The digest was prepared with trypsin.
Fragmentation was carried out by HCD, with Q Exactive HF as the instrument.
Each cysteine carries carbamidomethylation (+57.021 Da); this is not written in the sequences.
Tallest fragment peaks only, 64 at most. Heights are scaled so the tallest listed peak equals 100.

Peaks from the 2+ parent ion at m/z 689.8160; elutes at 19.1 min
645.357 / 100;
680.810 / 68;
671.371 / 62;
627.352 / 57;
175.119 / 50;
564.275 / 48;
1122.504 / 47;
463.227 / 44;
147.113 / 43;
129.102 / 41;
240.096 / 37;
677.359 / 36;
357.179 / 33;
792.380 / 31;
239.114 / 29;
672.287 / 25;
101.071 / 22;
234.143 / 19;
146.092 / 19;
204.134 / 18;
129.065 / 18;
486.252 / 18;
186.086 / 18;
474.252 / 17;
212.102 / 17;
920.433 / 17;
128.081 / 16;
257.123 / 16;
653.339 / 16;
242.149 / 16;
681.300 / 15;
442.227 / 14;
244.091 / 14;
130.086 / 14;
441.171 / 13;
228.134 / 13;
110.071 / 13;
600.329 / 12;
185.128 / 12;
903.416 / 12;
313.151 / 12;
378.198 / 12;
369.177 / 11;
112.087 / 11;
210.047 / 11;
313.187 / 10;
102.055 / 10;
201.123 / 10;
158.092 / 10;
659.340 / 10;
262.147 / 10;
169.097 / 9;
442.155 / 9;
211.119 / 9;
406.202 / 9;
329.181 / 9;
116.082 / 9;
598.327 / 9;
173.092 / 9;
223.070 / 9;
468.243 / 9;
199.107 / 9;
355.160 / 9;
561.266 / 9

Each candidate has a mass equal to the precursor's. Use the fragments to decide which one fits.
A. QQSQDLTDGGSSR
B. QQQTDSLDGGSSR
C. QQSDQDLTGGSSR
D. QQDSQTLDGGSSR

C

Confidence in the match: confident
Matched peaks:
101.071	a1
112.087	immonium R-NH3
158.092	y1-NH3
175.119	y1
239.114	b2-H2O
240.096	b2-NH3
257.123	b2
262.147	y2
329.181	int(LTGG)
357.179	int(QDL)
406.202	y4
441.171	b4-H2O
442.155	b4-NH3
463.227	y5
564.275	y6
659.340	y7-H2O
677.359	y7
680.810	precursor-H2O++
681.300	precursor-NH3++
792.380	y8
903.416	y9-NH3
920.433	y9
1122.504	y11